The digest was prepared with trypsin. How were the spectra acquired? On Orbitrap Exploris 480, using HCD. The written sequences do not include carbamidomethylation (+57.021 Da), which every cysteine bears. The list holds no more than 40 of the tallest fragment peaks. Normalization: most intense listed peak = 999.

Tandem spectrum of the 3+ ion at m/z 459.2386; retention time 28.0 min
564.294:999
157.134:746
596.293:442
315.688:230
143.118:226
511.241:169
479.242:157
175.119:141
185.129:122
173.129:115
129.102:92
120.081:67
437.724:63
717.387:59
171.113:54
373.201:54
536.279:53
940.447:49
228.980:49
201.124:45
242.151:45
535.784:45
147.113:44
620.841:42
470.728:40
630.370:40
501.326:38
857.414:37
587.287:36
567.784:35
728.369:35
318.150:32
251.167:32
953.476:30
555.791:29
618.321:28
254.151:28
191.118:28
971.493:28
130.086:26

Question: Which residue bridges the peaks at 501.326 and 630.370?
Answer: The interval measures 129.044 and matches glutamate (E), residue mass 129.043.

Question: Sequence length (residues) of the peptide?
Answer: The peptide is 12 residues long.

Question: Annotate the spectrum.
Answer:
y10-CH4SO(2+): 564.29
a2: 157.13
y10(2+): 596.29
y5(2+): 315.69
internal IG-CO: 143.12
y8(2+): 511.24
y8-CH4SO(2+): 479.24
y1: 175.12
b2: 185.13
y7(2+): 437.72
internal IG: 171.11
y6(2+): 373.20
b3: 242.15
y9-CH4SO(2+): 535.78
y5: 630.37
y4: 501.33
y7-NH3: 857.41
y10-H2O(2+): 587.29
y9(2+): 567.78
y6-NH3: 728.37
internal GIM[Oxidation]: 318.15
y4(2+): 251.17

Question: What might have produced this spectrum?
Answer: AIGIM[Oxidation]EDEGLRR
Confidence: confident, 99%
Alternative assignments: none close